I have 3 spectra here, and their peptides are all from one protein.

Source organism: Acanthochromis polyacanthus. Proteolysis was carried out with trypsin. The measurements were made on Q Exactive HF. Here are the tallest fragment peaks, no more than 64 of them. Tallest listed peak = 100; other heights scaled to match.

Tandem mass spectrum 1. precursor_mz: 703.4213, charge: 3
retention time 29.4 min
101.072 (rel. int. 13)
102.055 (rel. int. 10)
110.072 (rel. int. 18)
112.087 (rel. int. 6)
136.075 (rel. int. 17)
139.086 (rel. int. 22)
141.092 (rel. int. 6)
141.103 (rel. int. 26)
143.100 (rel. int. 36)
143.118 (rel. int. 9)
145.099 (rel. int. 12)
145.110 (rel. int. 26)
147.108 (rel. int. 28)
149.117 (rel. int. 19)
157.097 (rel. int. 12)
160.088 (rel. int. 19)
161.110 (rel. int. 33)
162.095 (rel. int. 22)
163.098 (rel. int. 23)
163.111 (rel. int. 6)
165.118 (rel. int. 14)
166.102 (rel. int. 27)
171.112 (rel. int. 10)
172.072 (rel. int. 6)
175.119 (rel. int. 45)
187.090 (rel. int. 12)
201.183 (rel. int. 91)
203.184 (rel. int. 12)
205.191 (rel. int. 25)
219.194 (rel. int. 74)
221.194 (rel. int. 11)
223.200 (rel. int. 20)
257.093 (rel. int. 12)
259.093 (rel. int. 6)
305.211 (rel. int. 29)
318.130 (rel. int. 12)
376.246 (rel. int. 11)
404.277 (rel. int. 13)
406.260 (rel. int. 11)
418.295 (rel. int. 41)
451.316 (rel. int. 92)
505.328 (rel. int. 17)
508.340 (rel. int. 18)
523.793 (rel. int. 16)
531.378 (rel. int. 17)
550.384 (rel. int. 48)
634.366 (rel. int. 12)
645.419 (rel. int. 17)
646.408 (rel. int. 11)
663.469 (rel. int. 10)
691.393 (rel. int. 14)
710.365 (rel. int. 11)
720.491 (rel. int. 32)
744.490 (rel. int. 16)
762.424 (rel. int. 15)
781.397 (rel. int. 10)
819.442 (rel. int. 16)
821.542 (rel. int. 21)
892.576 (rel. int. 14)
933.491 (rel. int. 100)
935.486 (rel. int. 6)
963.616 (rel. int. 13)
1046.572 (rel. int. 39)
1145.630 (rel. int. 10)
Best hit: [iTRAQ8plex]-TVEGAGNIVAATGLVK[iTRAQ8plex]
How sure: near certain, 99%
Labelled peaks: 102.055 [immonium E] | 305.211 [whole tag] | 406.260 [b_1] | 451.316 [y_1] | 505.328 [b_2] | 550.384 [y_2] | 634.366 [b_3] | 645.419 [y_10^2] | 663.469 [y_3] | 691.393 [b_4] | 720.491 [y_4] | 762.424 [b_5] | 819.442 [b_6] | 821.542 [y_5] | 892.576 [y_6] | 933.491 [b_7] | 963.616 [y_7] | 1046.572 [b_8] | 1145.630 [b_9]

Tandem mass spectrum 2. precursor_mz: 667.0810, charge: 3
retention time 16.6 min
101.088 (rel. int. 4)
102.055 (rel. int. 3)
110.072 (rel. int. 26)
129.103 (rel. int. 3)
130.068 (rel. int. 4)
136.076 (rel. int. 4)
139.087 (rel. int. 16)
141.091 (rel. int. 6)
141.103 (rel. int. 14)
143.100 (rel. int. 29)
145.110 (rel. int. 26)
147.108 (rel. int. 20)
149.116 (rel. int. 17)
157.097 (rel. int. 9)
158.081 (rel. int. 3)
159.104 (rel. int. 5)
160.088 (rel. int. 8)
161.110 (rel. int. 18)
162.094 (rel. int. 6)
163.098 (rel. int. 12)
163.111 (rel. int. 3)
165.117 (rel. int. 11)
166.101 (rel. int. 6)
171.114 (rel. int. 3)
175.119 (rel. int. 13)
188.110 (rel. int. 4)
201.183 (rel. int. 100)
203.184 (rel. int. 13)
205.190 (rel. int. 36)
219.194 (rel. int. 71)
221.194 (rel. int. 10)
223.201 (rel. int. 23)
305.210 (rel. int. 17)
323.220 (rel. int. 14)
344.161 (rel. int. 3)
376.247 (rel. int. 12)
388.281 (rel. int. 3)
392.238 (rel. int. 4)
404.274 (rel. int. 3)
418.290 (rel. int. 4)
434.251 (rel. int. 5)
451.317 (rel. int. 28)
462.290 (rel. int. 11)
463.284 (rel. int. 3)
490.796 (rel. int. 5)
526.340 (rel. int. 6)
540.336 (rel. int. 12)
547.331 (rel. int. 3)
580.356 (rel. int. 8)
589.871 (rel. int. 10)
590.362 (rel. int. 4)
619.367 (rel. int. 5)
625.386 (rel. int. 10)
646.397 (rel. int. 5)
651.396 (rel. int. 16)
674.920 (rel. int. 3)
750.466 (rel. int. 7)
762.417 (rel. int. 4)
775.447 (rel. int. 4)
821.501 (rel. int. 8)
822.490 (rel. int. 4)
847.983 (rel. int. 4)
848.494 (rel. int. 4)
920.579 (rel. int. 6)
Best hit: [iTRAQ8plex]-AK[iTRAQ8plex]DGVVAVAEK[iTRAQ8plex]
How sure: near certain, 99%
Labelled peaks: 102.055 [immonium E] | 305.210 [whole tag] | 376.247 [b_1] | 451.317 [y_1] | 462.290 [b_3^2] | 490.796 [b_4^2] | 540.336 [b_5^2] | 580.356 [y_2] | 589.871 [b_6^2] | 625.386 [b_7^2] | 651.396 [y_3] | 674.920 [b_8^2] | 750.466 [y_4] | 821.501 [y_5] | 920.579 [y_6]

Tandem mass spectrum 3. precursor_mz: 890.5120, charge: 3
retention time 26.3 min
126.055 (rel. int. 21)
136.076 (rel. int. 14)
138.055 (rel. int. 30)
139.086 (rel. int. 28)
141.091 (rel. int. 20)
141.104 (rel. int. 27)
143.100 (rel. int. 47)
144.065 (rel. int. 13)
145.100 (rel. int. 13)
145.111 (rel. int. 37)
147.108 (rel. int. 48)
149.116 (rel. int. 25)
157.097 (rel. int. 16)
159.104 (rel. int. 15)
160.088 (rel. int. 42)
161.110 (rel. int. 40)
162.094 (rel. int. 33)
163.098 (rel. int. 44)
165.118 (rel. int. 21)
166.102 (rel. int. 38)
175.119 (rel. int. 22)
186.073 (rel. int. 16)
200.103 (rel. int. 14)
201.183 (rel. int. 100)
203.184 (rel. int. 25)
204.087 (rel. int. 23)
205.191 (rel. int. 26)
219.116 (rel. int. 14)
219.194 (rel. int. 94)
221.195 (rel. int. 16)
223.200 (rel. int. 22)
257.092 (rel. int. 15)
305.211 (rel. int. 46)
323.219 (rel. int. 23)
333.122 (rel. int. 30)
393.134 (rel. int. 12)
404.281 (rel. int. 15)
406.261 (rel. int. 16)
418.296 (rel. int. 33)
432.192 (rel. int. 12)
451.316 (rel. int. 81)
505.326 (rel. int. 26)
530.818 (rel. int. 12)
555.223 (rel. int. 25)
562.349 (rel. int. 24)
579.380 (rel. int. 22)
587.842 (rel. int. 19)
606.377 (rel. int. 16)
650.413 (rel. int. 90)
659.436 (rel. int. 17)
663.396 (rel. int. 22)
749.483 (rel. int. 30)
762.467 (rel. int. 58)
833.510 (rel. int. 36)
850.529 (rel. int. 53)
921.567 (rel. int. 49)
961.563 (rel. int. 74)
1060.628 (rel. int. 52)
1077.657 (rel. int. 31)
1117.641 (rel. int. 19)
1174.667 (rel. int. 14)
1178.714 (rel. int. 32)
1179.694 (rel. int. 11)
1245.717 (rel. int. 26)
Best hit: [iTRAQ8plex]-TVTGVAQVGGAM[Oxidation]VTGVATVAQK[iTRAQ8plex]
How sure: near certain, 99%
Labelled peaks: 305.211 [whole tag] | 333.122 [int. GGAM[Oxidation]] | 406.261 [b_1] | 451.316 [y_1] | 505.326 [b_2] | 530.818 [y_8-17^2] | 562.349 [y_2-17] | 579.380 [y_2] | 606.377 [b_3] | 650.413 [y_3] | 663.396 [b_4] | 749.483 [y_4] | 762.467 [b_5] | 833.510 [b_6] | 850.529 [y_5] | 921.567 [y_6] | 961.563 [b_7] | 1060.628 [b_8] | 1077.657 [y_8] | 1117.641 [b_9] | 1174.667 [b_10] | 1178.714 [y_9] | 1245.717 [b_11]

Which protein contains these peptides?
Synuclein alpha (A0A3Q1FHS4).

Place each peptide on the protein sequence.
AKDGVVAVAEK (11-21), TVTGVAQVGGAMVTGVATVAQK (55-76), TVEGAGNIVAATGLVK (77-92).

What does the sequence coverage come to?
39% coverage, from 49 of 127 residues.